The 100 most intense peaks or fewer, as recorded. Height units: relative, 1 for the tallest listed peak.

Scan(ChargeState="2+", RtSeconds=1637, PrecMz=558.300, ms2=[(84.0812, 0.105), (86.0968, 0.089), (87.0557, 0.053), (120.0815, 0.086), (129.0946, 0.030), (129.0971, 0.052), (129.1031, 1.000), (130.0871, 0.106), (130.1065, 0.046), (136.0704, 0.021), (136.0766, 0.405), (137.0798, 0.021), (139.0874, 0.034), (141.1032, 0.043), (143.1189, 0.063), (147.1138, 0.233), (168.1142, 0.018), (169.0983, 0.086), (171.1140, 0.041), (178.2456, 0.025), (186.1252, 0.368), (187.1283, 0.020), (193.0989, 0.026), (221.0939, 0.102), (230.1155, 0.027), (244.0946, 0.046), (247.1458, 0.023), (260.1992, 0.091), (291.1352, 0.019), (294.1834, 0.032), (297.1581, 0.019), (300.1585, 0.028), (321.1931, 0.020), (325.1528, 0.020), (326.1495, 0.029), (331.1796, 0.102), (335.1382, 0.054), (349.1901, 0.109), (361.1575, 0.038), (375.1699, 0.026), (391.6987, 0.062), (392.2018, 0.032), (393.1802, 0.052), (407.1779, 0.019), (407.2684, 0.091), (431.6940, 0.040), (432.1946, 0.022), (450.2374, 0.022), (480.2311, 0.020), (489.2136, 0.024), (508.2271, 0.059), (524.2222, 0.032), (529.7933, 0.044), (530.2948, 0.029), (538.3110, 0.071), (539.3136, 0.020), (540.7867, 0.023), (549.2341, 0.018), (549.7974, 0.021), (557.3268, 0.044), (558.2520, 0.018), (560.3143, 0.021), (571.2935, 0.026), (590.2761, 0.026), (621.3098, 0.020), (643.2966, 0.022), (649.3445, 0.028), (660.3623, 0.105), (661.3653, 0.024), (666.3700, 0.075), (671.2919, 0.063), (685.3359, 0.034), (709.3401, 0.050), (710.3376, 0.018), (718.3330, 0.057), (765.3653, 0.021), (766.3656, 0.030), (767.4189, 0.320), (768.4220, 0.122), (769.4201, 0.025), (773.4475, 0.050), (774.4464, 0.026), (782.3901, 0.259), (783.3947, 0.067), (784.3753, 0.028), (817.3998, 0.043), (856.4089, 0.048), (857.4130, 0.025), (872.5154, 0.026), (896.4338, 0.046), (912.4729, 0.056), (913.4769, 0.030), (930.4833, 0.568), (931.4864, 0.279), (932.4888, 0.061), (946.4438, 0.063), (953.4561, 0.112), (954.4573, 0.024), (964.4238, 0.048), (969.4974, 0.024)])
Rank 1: GKYTQMFIK
Confidence in the match: high
Competing matches: -
PTMs: none
Monoisotopic mass: 1114.5845 Da
Explained intensity: 69%
Cleavages seen: 8 of 8
Explained peaks:
* 84.08 = K-NH3 immonium
* 86.10 = L/I immonium
* 120.08 = F immonium
* 129.10 = y1-H2O
* 130.09 = y1-NH3
* 130.11 = y1-H2O isotope
* 136.08 = Y immonium
* 137.08 = Y immonium isotope
* 147.11 = y1
* 168.11 = b2-H2O
* 169.10 = b2-NH3
* 186.13 = b2
* 187.13 = b2 isotope
* 230.12 = internal TQ
* 260.20 = y2
* 321.19 = a3
* 331.18 = b3-H2O
* 349.19 = b3
* 361.16 = internal TQM
* 375.17 = internal YTQ-H2O
* 392.20 = internal MFI
* 393.18 = internal YTQ
* 407.18 = internal QMF
* 407.27 = y3
* 450.24 = b4
* 508.23 = internal TQMF
* 524.22 = internal YTQM
* 529.79 = y8(2+)
* 530.29 = y8(2+) isotope
* 538.31 = y4
* 539.31 = y4 isotope
* 649.34 = y5-NH3
* 666.37 = y5
* 709.34 = b6
* 710.34 = b6 isotope
* 767.42 = y6
* 768.42 = y6 isotope
* 769.42 = y6 2nd isotope
* 856.41 = b7
* 857.41 = b7 isotope
* 912.47 = y7-H2O
* 913.48 = y7-H2O isotope
* 930.48 = y7
* 931.49 = y7 isotope
* 932.49 = y7 2nd isotope
* 969.50 = b8
Likely co-fragmented peptide: YGNPNNYFK (2+), giving b2 221.09, y2 294.18, b3 335.14, b4 432.19, y4 571.29, y5 685.34, y6 782.39, y7 896.43, y8 953.46

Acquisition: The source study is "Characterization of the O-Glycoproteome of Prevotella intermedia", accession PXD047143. The sample comes from Prevotella intermedia ATCC 25611 = DSM 20706. The sample: strain: ATCC 25611. Proteolytic enzyme: trypsin. The mass spectrometer was Orbitrap Fusion Lumos.